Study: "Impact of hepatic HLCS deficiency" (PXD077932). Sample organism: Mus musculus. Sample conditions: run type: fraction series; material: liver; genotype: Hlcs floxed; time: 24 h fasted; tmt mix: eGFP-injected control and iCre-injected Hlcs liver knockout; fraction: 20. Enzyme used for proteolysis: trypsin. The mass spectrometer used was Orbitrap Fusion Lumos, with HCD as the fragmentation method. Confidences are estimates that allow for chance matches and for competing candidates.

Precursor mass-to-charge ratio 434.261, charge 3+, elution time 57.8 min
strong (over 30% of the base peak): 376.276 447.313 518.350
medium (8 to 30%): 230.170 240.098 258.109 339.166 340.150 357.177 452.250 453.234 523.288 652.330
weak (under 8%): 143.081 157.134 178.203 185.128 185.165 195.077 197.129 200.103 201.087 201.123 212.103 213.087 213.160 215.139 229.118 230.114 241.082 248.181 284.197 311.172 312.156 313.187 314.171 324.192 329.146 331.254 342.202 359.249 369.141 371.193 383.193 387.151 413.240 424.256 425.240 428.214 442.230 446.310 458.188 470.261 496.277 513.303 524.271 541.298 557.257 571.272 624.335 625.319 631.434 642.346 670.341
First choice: QEVLAELAAK(+229.16)
Est. probability: 0.99
Modifications: a TMT 6/10/11-plex tag on K10
Chemical formula: C55[13C]4H102N13[15N]O18
Calculated mass: 1299.7601 Da
Explained intensity: 87%
Species: Mus musculus
Neutral mass: 1299.761 Da
Marked peaks:
143.081,internal-AA
157.134,internal-LA-CO
185.128,internal-LA
185.165,internal-VL-CO
201.087,internal-AE
201.123,internal-EV-CO
213.160,internal-VL
229.118,internal-EV
230.114,a2
230.170,tag ion
240.098,b2-H2O
241.082,b2-NH3
258.109,b2
284.197,internal-VLA
314.171,internal-LAE
324.192,internal-EVL-H2O
339.166,b3-H2O
340.150,b3-NH3
342.202,internal-EVL
357.177,b3
359.249,y1-NH3
376.276,y1
413.240,internal-EVLA
447.313,y2
452.250,b4-H2O
453.234,b4-NH3
470.261,b4
513.303,a5
518.350,y3
523.288,b5-H2O
524.271,b5-NH3
541.298,b5
631.434,y4
642.346,a6
652.330,b6-H2O
670.341,b6